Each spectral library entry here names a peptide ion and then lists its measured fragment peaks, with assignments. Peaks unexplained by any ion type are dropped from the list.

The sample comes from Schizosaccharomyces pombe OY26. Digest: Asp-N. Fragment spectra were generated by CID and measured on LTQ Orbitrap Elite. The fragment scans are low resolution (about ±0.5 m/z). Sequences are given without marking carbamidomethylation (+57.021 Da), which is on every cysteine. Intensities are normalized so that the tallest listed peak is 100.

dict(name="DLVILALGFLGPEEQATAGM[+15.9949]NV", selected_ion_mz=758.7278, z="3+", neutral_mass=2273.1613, mz=[232.16, 328.29, 436.18, 441.29, 507.23, 554.32, 597.41, 608.26, 609.19, 625.39, 626.58, 679.30, 795.49, 807.47, 911.10, 942.54, 1055.64, 1056.64, 1112.75], intensity=[10, 14, 28, 26, 18, 12, 9, 23, 10, 60, 12, 29, 17, 17, 31, 22, 100, 77, 14], label=["y2", "b3", "y4", "b4", "y5", "b5", "a6", "y6", "y6 13C", "b6", "b6 13C", "y7", "b8", "y8", "b18-H2O^2+", "b9", "b10", "b10 13C", "b11"])
Confidence: 99%

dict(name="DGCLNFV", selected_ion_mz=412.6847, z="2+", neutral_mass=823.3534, mz=[118.12, 173.13, 265.11, 333.07, 362.15, 363.21, 379.15, 446.15, 447.20, 475.30, 542.15, 543.12, 560.14, 561.14, 690.23, 707.27, 708.32], intensity=[2, 4, 100, 27, 43, 2, 40, 49, 3, 9, 7, 7, 93, 7, 21, 61, 8], label=["y1", "b2", "y2", "b3", "y3-NH3", "y3-NH3 13C", "y3", "b4", "b4 13C", "y4-NH3", "b5-H2O", "b5-NH3", "b5", "b5 13C", "b6-NH3", "b6", "b6 13C"])
Confidence: 99%

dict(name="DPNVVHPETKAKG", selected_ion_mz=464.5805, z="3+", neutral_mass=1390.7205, mz=[212.99, 327.12, 365.88, 426.44, 434.40, 483.98, 504.42, 590.67, 630.15, 662.29, 663.40, 730.37, 731.42], intensity=[5, 6, 50, 100, 24, 58, 6, 64, 8, 5, 3, 19, 8], label=["b2", "b3", "y7^2+", "y12^3+", "y8^2+", "y9^2+", "y5", "y11^2+", "y12-H2O^2+ or y12-NH3^2+", "b6", "b6 13C", "y7", "y7 13C"])
Confidence: 99%